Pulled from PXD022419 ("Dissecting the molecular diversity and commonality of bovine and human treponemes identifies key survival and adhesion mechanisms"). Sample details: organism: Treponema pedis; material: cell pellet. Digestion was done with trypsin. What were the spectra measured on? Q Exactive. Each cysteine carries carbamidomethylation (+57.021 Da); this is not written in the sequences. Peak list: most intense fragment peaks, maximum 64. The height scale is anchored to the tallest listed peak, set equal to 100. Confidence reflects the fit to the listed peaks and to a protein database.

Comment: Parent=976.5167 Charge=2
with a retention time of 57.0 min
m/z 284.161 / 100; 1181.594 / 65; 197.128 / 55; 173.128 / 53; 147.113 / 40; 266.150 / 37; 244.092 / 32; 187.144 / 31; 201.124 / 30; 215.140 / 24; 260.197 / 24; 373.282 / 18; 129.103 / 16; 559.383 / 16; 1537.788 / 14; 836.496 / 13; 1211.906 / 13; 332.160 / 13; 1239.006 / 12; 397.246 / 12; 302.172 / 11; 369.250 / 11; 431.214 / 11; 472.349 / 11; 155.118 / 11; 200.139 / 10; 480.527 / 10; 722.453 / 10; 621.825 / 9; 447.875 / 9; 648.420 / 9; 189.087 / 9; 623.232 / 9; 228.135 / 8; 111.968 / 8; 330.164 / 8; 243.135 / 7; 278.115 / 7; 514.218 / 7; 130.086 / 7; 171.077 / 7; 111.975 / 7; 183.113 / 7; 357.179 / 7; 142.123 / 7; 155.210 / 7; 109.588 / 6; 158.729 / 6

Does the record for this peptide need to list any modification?
Nope.

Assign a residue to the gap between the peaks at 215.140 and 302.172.
That is a gap of 87.032, so it matches serine (S) (residue mass 87.032).

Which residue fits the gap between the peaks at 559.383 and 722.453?
Observed difference: 163.070. Matching residue: tyrosine (Y). Residue mass: 163.063.

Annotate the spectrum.
ion	m/z
y1 +K	147.113
y2 +L	260.197
y3 +I	373.282
y4 +V	472.349
y5 +S	559.383
y6 +Y	722.453
y7 +N	836.496
y10 +SEE	1181.594
y13 +ENL	1537.788
b2 +IT	215.140
b3 +S	302.172
y1-H2O	129.103
y1-NH3	130.086
b2-H2O	197.128
b3-H2O	284.161
b4-H2O	397.246
a2	187.144
internal-TS-H2O	171.077
internal-SI-CO	173.128
internal-SI-H2O	183.113
internal-TS	189.087
internal-NL-CO	200.139
internal-SI	201.124
internal-NL	228.135
internal-IE	243.135
internal-EN	244.092
internal-NY	278.115
internal-SIE	330.164
internal-IEN	357.179
internal-TSIE	431.214

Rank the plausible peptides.
ITSIENLSEENYSVILK
Certainty: 99%

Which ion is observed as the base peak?
At m/z 284.161 the ion is b3-H2O, which denotes the first 3 residues (ITS), charge 1+ after loss of water.